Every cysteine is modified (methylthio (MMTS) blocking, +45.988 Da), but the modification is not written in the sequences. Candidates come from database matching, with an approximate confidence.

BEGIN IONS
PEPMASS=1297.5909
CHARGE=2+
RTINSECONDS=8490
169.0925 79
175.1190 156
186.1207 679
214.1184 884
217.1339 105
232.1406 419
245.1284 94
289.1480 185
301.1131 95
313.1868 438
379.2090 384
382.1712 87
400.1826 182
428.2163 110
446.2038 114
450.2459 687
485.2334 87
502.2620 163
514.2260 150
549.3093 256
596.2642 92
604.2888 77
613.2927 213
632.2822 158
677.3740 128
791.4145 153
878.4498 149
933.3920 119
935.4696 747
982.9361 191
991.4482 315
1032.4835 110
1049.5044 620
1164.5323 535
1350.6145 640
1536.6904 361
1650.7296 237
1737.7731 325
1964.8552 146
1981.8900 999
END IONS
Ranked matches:
1. NVVDGQPFSNWWDNGSNQVAFGR (almost certain)
Modifications: none | Molecular formula: C115H160N34O36 | Calculated monoisotopic mass: 2593.1734 Da | Bond coverage: 20 of 22 | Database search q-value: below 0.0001 | Observed mass: 2593.167 Da | Order not fixed by the main ion series: N1-V2, P7-F8
Peak labels: 1981.8900 y17, 214.1184 b2, 935.4696 y9, 450.2459 y4, 186.1207 a2, 1350.6145 y12, 1049.5044 y10, 1164.5323 y11, 313.1868 b3, 232.1406 y2, 379.2090 y3, 1536.6904 y13, 1737.7731 y15, 991.4482 y17^2, 549.3093 y5, 1650.7296 y14, 613.2927 b6, 982.9361 y17-NH3^2, 400.1826 int(VDGQ), 632.2822 int(PFSNW), 175.1190 y1, 791.4145 y7, 878.4498 y8, 1964.8552 y17-NH3, 677.3740 y6, 446.2038 int(PFSN), 1032.4835 y10-NH3, 428.2163 b4, 217.1339 int(PF-CO), 301.1131 int(DGQ), 245.1284 int(PF), 596.2642 b6-NH3, 485.2334 b5

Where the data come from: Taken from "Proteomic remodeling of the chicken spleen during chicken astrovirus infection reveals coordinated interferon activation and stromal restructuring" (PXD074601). The sample derives from Gallus gallus. Sample details: strain: specific-pathogen-free White Leghorn; material: spleen; time: 4 days post-infection. Proteolytic enzyme: trypsin. Note that the instrument was Q Exactive.